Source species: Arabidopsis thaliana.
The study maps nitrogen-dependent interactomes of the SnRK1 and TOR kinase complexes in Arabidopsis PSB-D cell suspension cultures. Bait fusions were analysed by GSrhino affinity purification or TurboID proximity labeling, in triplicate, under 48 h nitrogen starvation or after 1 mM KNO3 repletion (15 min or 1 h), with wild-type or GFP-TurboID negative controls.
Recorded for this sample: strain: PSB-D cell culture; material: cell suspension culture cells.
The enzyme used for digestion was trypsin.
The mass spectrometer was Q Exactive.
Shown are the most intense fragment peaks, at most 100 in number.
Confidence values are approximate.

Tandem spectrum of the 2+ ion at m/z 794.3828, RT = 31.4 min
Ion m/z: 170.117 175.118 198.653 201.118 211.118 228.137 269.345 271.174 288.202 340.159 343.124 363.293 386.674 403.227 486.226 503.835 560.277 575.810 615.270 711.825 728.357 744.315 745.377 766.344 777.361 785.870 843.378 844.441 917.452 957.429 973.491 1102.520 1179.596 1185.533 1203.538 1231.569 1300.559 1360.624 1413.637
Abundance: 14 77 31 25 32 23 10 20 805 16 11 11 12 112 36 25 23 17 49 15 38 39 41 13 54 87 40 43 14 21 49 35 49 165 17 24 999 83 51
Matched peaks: y1 at 175.118, y2 at 288.202, y3 at 403.227, y6 at 745.377, y7 at 844.441, y8 at 973.491, y9 at 1102.520, y10 at 1231.569, y11 at 1360.624, b4 at 486.226, b5 at 615.270, b6 at 744.315, b7 at 843.378, b8 at 957.429, b10 at 1185.533, b11 at 1300.559, b12 at 1413.637, y2-NH3 at 271.174, y6-NH3 at 728.357, b2-NH3 at 211.118, b3-NH3 at 340.159, precursor-NH3++ at 785.870
Suggested sequence: AREEEEVNLDDIR (0.99)
Chemical formula: C64H106N20O27 | Theoretical neutral mass: 1586.7536 Da | Matched intensity: 89% | Bond coverage: 10 of 12 | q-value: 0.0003 | Order not shown by the fragments: A1-R2, L9-D10